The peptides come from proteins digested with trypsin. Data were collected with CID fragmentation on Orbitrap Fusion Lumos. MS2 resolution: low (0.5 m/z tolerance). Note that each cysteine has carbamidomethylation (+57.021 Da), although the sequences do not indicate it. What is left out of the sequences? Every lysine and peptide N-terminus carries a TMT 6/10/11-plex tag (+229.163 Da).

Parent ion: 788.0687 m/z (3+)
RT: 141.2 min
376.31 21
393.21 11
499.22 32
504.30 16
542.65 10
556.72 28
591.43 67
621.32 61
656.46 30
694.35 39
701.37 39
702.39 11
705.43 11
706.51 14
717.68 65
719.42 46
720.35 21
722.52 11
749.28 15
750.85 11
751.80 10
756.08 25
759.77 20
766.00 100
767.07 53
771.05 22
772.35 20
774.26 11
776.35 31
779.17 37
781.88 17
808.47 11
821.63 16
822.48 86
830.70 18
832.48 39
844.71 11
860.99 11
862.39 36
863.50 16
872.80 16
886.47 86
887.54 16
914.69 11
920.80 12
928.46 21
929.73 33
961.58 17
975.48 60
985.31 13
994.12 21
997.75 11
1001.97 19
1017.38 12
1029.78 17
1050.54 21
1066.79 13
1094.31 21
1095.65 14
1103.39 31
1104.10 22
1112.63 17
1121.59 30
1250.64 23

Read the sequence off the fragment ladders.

Precursor m/z 788.0687, charge 3+, neutral mass 2361.184 Da.

Here is the y series, read from the C-terminus and starting from water plus a proton (19.018):
y1 376.31: +357.29 = K(+229.16)
y2 504.30: +127.99 = Q
y3 591.43: +87.13 = S
y4 719.42: +127.99 = Q
y5 832.48: +113.06 = L/I
y6 961.58: +129.10 = E
y7 1121.59: +160.01 = C(+57.02)
y8 1250.64: +129.05 = E
Intact peptide (MH+) less the final y ion: 1111.55 = an unread stretch

b series (read from the N-terminus; start 1.007, a proton):
b 749.28: +748.27 = an unread stretch
b 862.39: +113.11 = L/I
b 975.48: +113.09 = L/I
b 1112.63: +137.15 = H

Sequence with mass gaps: [748.27 Da]LLHECELQSQK. Read L as L or I.

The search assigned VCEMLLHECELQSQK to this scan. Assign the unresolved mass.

The gap of 748.27 is (+229.16)-VC(+57.02)EM, calculated 748.345.
The peptide's calculated mass is 2361.190 Da.

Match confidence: 99%
What each peak is: y1 376.31, y2 504.30, y3 591.43, y4 719.42, y5 832.48, y6 961.58, y7 1121.59, y8 1250.64, y9^2 694.35, y10^2 750.85, y14^2 1017.38, b4 749.28, b5 862.39, b6 975.48, b7 1112.63, b7^2 556.72, b8^2 621.32, b9^2 701.37, b10^2 766.00, b11^2 822.48, b12^2 886.47, b13^2 929.73, b14^2 994.12, y4 isotope 720.35, b5 isotope 863.50